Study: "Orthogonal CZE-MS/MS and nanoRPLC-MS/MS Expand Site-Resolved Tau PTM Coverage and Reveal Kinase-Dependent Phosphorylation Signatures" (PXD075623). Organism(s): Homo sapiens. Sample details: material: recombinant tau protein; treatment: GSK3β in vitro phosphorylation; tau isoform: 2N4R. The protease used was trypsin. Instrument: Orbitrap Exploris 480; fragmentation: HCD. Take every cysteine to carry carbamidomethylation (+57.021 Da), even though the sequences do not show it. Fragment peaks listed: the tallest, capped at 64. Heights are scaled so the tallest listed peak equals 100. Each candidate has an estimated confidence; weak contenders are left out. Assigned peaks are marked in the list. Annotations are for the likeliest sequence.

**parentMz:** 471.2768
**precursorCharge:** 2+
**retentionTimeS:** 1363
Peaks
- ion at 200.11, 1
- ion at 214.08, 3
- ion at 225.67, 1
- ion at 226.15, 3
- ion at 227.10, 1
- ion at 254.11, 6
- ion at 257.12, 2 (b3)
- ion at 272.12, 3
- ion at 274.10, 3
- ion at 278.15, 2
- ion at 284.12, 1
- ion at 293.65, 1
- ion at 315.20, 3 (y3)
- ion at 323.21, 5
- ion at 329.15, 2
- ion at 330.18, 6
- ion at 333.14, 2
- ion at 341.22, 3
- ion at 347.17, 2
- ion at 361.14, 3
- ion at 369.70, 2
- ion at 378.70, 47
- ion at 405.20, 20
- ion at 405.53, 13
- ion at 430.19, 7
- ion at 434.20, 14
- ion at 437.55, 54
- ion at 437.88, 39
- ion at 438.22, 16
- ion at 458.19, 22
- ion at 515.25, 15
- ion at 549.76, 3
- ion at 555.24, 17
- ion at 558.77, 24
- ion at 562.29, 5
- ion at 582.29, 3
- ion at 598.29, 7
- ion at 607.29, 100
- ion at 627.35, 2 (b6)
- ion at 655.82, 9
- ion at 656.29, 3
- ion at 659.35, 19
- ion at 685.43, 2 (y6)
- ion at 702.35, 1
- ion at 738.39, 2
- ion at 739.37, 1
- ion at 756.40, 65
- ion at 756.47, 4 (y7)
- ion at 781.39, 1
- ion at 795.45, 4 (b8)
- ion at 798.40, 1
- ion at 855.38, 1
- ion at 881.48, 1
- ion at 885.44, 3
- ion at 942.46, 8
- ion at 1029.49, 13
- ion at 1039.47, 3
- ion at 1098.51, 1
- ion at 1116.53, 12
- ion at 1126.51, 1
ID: ANATRIPAK (prob. 30%)